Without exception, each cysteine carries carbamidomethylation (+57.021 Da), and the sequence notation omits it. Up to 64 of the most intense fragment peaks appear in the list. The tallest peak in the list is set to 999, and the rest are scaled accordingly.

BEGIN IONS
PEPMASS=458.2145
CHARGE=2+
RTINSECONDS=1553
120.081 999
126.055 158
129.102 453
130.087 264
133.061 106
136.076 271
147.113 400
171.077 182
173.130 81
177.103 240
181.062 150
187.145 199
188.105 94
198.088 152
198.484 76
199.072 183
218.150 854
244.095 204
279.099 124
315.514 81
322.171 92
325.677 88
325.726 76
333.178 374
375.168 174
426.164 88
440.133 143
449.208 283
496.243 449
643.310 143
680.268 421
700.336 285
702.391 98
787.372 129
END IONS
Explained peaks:
ion	m/z
y1	147.113
y2	218.150
y3	333.178
y4	496.243
y5	643.310
y6	700.336
y7	787.372
y1-H2O	129.102
y1-NH3	130.087
b2-H2O	198.088
b2-NH3	199.072
b6-H2O	680.268
a2	188.105
p-H2O++	449.208
internal-YD	279.099
imm F	120.081
imm Y	136.076
Call: QSGFYDAK
Reliability: near certain
PTMs: none
Chemical formula: C41H58N10O14
Calculated monoisotopic mass: 914.4134 Da
Precursor mass error: +1.1 ppm
Protein: DNA, SC005 (AO090005001484, Q2UPW2)
Protein positions: 417-424
Order not shown by the fragments: none

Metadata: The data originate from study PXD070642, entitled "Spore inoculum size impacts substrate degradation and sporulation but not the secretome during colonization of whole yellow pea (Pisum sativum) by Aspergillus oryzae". The study's record names Lathyrus oleraceus and Aspergillus oryzae RIB40. Conditions of this sample: material: aqueous extract of colonized pea; time: 7 days; medium: whole yellow pea (solid-state fermentation). Protease for the digest: trypsin. Instrument = Orbitrap Exploris 480.